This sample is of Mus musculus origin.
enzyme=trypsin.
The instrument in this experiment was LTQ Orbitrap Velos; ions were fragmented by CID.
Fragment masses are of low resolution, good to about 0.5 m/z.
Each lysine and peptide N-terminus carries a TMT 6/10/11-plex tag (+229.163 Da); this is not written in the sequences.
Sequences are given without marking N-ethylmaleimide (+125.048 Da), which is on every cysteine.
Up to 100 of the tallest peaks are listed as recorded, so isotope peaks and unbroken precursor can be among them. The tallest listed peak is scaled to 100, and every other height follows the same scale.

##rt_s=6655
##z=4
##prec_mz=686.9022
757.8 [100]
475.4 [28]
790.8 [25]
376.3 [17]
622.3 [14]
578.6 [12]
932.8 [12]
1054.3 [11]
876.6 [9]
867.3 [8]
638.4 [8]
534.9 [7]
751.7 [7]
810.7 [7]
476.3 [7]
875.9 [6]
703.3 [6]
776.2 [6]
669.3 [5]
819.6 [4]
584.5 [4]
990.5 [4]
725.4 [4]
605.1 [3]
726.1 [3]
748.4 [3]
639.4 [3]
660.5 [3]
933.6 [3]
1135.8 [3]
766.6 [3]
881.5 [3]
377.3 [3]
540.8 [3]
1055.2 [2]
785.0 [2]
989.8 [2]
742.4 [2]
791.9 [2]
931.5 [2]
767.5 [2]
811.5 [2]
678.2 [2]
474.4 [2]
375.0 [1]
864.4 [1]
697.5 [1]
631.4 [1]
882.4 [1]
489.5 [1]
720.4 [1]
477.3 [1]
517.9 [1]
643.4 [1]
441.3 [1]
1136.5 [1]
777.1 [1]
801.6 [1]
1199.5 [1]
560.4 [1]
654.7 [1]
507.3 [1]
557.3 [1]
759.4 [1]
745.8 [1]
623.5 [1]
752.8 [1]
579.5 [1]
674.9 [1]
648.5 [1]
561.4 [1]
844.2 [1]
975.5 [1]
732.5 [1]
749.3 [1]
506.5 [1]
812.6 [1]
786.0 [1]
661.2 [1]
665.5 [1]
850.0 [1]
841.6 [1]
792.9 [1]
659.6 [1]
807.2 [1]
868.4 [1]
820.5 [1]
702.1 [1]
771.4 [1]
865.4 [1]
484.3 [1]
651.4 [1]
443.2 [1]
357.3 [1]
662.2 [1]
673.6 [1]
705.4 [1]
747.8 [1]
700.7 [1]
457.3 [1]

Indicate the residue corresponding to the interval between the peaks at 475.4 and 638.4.
Peak-to-peak difference 163.0; matches tyrosine (Y), residue mass 163.1.

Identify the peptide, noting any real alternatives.
YLLQHQPVQLTSLLDQYVK
Confidence: near certain

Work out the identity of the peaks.
y1 +K at 376.3, y2 +V at 475.4, y3 +Y at 638.4, y4 +Q at 766.6, y5 +D at 881.5, b8++ at 605.1, b10++ +QL at 725.4, b11++ +T at 776.2, b12++ +S at 819.6, b14++ +LL at 932.8, b16++ +DQ at 1054.3, b17++ +Y at 1135.8, b17+++ at 757.8, y4-H2O at 748.4, y13++ or b13-H2O++ at 867.3, y1 M+1 at 377.3, y2 M+1 at 476.3, y3 M+1 at 639.4, y4-H2O M+1 at 749.3, y5 M+1 at 882.4

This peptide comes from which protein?
Large ribosomal subunit protein uL10m (Mrpl10, Q3TBW2), residues 220 to 238.

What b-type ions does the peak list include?
b8, b10, b11, b12, b14, b16 and b17.

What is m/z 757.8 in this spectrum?
That's b17+++ at m/z 757.8, in other words the first 17 residues (YLLQHQPVQLTSLLDQY), charge 3+.

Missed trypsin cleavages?
Count: 0.